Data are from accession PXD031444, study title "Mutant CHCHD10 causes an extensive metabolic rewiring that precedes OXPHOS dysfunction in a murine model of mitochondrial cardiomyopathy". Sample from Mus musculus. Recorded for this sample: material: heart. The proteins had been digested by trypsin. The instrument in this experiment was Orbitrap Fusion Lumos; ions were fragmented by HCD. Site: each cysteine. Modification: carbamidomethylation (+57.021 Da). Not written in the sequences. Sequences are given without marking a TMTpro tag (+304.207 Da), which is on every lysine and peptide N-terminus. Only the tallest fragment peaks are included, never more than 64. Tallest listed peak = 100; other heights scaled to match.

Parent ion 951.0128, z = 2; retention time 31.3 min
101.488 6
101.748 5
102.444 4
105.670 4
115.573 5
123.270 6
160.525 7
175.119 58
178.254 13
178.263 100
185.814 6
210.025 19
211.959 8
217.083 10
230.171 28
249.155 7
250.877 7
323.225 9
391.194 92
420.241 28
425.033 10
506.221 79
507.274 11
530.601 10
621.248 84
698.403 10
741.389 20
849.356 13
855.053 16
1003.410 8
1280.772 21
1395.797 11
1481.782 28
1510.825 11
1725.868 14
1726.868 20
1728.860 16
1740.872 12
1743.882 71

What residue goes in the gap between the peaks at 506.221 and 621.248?
A residue mass of 115.027, that of aspartate (D), matches the observed gap of 115.027.

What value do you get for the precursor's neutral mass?
In daltons, 1900.011, from (m/z − 1.00728) × 2.

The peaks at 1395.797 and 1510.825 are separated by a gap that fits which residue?
Peak-to-peak difference 115.028; matches aspartate (D), residue mass 115.027.

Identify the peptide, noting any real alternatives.
DSIKLDDDSER [99%]

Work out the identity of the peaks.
{"175.12": "y1", "217.08": "internal-SE", "391.19": "y3", "420.24": "b1", "506.22": "y4", "507.27": "b2", "621.25": "y5", "698.40": "b7²⁺", "741.39": "y10²⁺", "849.36": "y7", "1280.77": "b6", "1395.80": "b7", "1481.78": "y10", "1510.83": "b8"}

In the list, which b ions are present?
b1, b2, b6, b7 and b8.

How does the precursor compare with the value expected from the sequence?
+4.0 ppm, based on a calculated m/z of 951.0090.

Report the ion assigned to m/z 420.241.
You are looking at b1 at m/z 420.241, which corresponds to the first residue (D), charge 1+.